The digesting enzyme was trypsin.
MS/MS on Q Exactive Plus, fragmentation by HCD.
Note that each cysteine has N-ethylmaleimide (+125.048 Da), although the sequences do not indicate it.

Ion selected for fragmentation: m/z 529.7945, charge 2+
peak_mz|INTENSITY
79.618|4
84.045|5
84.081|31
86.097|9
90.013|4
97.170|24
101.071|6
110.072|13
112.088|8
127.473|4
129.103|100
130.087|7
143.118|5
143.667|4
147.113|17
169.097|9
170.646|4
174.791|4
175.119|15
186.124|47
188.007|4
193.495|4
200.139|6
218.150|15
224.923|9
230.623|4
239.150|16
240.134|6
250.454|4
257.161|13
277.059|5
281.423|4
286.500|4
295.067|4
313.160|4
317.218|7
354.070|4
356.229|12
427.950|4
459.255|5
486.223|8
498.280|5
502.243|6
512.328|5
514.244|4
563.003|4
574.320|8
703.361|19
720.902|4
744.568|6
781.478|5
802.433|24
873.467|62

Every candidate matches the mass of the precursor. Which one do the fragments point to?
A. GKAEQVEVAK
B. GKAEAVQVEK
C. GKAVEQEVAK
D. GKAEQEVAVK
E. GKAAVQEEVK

Answer: C, GKAVEQEVAK. Matched b and y ions per candidate: 7 for A, 5 for B, 10 for C, 6 for D and 5 for E.

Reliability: almost certain, 99%
What each peak is: y1 (147.113), y2 (218.150), y3 (317.218), y5 (574.320), y6 (703.361), y7 (802.433), y8 (873.467), b2 (186.124), b3 (257.161), b4 (356.229), y1-18 (129.103), y1-17 (130.087), y2-18 (200.139), b2-17 (169.097), b3-18 (239.150), b3-17 (240.134), internal-VEQE (486.223), E-18 immonium (84.045), K-17 immonium (84.081), Q immonium (101.071)